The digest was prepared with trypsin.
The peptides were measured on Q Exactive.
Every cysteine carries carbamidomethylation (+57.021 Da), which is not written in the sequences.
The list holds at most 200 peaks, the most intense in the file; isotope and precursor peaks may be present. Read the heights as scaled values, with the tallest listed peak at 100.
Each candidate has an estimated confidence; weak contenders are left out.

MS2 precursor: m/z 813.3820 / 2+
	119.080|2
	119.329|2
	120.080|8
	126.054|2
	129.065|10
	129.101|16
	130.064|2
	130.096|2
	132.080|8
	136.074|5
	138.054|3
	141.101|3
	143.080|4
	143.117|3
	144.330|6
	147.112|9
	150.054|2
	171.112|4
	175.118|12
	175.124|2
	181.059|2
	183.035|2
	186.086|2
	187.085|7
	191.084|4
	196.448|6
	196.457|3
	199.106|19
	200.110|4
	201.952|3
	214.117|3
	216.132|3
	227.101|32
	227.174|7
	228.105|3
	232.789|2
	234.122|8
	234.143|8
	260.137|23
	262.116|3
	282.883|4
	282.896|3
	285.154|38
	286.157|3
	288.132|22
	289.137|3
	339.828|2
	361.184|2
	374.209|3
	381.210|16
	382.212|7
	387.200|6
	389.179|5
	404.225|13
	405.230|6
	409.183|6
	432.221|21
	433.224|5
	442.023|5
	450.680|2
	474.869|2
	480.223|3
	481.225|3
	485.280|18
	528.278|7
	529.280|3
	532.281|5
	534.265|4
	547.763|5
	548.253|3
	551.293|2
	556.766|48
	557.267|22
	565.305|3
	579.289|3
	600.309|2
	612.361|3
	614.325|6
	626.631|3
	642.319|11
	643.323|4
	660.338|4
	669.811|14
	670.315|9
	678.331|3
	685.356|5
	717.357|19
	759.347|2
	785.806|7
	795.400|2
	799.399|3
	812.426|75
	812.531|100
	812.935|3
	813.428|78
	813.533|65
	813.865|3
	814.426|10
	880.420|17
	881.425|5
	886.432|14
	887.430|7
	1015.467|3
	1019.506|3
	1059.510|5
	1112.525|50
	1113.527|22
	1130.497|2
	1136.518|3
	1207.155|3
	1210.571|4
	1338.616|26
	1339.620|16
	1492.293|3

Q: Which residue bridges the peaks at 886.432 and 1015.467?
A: The two peaks differ by 129.035; this matches glutamate (E), residue mass 129.043.

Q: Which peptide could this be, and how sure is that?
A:
* TWPEPESNAEPVNR (secure, 99%)

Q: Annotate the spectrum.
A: y_1 175.118; a_2 260.137; b_2 288.132; b_2 iso1 289.137; y_4 485.280; y_10-H2O²⁺ 547.763; y_10-NH3²⁺ 548.253; y_10²⁺ 556.766; y_10²⁺ iso1 557.267; y_5 614.325; y_12²⁺ 669.811; y_12²⁺ iso1 670.315; y_6 685.356; y_7 799.399; y_8 886.432; y_8 iso1 887.430; y_9 1015.467; y_10 1112.525; y_10 iso1 1113.527; y_12 1338.616; y_12 iso1 1339.620

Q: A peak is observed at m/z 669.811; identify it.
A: What appears at m/z 669.811 is y_12²⁺, namely the last 12 residues (PEPESNAEPVNR), charge 2+.

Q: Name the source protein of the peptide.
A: Ubiquitin-like protein 7 (UBL7, A0A671VJN4), residues 98 to 111.